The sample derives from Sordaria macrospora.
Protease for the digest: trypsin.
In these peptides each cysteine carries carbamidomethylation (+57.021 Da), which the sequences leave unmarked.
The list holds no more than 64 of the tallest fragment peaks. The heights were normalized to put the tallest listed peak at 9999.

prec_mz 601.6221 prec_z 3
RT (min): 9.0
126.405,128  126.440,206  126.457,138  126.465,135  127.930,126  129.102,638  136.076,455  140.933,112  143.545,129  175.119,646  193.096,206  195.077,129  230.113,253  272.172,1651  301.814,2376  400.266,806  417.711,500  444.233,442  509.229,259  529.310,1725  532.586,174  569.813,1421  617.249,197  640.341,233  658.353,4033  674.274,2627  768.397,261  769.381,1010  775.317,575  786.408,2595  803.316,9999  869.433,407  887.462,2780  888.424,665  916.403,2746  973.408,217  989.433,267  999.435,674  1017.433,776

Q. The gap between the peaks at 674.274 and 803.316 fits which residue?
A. Taking the difference yields 129.042, in agreement with glutamate (E), residue mass 129.043.

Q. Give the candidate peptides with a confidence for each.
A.
- ADRDTDEITQEEKPR | 99%

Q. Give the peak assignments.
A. y1 (175.119), int(TQ) (230.113), y2 (272.172), y3 (400.266), y7++ (444.233), b9++ (509.229), y4 (529.310), y5-H2O (640.341), y5 (658.353), b6 (674.274), y6-H2O (768.397), y6-NH3 (769.381), a7 (775.317), y6 (786.408), b7 (803.316), y7 (887.462), b8 (916.403), b9-H2O (999.435)

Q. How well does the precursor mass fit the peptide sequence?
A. The m/z calculates to 601.6220, so the error is +0.1 ppm.

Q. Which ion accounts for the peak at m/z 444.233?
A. It is y7++ at m/z 444.233: the last 7 residues (TQEEKPR), charge 2+.

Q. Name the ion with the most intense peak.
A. The ion at m/z 803.316 is b7, corresponding to the first 7 residues (ADRDTDE), charge 1+.

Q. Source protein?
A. RRM domain-containing protein (SMACR_00702, A0A8S8ZWS9), residues 90 to 104.